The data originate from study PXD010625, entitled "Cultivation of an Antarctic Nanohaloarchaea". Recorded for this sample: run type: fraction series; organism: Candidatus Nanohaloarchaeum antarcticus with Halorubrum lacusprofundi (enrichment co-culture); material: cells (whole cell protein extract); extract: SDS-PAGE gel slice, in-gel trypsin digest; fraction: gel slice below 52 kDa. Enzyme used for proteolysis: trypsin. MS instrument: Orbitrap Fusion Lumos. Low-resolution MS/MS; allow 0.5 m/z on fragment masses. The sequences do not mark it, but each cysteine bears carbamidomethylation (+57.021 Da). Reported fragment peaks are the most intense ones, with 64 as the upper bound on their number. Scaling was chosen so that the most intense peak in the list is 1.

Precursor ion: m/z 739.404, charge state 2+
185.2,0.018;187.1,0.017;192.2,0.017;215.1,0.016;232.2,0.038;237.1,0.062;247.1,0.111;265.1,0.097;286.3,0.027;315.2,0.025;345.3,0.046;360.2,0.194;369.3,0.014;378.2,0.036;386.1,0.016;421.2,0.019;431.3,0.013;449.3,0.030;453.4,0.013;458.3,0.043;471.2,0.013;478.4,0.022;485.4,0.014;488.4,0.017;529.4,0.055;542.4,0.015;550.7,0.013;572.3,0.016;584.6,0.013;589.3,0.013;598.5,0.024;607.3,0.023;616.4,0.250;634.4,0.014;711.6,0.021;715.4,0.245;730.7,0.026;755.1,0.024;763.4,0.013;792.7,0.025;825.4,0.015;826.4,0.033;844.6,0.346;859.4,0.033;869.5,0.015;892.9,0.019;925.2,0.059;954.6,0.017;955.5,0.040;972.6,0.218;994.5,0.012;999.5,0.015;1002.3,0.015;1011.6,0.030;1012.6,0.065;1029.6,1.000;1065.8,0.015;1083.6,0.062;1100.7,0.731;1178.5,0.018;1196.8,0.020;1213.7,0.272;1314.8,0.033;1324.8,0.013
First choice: YTLAGQEVSALLGR
Probability: 99%
Runners-up: nothing close
Modifications: none; Monoisotopic mass: 1476.7936 Da; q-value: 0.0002; Order not shown by the fragments: V8-S9, G13-R14
Labelled peaks:
232.2  y2
345.3  y3
458.3  y4
529.4  y5
715.4  y7
844.6  y8
972.6  y9
1029.6  y10
1100.7  y11
1213.7  y12
1314.8  y13
265.1  b2
378.2  b3
449.3  b4
763.4  b7
826.4  y8-H2O
955.5  y9-NH3
1011.6  y10-H2O
1012.6  y10-NH3
1083.6  y11-NH3
247.1  b2-H2O
360.2  b3-H2O
237.1  a2
478.4  a5
616.4  b6-H2O or y6
730.7  prec-H2O^2